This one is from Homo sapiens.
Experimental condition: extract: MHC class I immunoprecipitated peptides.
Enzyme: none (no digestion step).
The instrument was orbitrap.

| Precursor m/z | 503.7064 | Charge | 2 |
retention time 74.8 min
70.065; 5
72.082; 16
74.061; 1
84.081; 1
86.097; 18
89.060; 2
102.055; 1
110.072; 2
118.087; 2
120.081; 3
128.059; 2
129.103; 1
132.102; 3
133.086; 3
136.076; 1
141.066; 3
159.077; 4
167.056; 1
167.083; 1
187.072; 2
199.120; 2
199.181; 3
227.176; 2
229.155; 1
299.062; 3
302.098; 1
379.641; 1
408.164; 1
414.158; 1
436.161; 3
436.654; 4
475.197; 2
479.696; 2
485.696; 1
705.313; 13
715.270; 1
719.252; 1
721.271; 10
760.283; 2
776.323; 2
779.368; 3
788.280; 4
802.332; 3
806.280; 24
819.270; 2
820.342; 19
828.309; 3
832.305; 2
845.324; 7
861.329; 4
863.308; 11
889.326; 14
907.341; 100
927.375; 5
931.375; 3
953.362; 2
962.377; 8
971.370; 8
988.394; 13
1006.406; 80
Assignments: y1 +V (118.087); y7 (806.280); y8 +T (907.341); b8 (889.326); y7-H2O (788.280); a8 (861.329); parent (1006.406); imm(P) (70.065); imm(V) (72.082); imm(T) (74.061); imm(E) (102.055)
Peptide candidates:
1) VTECDEDPV	25%